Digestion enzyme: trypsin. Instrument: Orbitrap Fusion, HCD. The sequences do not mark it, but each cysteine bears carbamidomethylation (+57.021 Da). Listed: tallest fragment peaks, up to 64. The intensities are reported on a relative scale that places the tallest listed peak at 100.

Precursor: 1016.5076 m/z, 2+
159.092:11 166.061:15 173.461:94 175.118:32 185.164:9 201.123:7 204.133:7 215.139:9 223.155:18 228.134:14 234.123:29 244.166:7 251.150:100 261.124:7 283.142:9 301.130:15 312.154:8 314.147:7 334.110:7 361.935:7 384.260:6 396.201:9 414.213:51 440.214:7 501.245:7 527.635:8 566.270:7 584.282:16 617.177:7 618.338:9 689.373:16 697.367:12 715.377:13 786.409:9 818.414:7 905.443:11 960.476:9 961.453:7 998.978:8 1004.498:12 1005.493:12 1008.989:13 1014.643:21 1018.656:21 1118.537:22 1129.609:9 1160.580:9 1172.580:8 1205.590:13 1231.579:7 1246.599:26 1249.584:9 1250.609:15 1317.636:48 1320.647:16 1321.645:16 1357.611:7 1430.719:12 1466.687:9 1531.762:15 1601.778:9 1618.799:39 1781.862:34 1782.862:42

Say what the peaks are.
y_1 175.118
y_5 618.338
y_6 689.373
y_7 818.414
y_8 1004.498
y_9 1118.537
y_10 1246.599
y_11 1317.636
y_12 1430.719
y_13 1531.762
y_14 1618.799
y_15 1781.862
b_2 251.150
b_3 414.213
b_4 501.245
b_6 715.377
b_7 786.409
y_3-NH3 384.260
y_14-NH3 1601.778
b_3-H2O 396.201
b_5-H2O 584.282
b_6-H2O 697.367
a_2 223.155
internal TI 215.139
internal HY 301.130
internal AQN 314.147
immonium W 159.092
y_8 13C 1005.493
y_15 13C 1782.862

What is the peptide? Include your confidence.
LHYSTIAQNWEAGCIIR (confidence 0.99)

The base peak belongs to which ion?
Peak at m/z 251.150, assigned b_2: the first 2 residues (LH), charge 1+.

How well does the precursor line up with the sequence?
Compared with the calculated m/z (1016.5071), the error amounts to +0.5 ppm.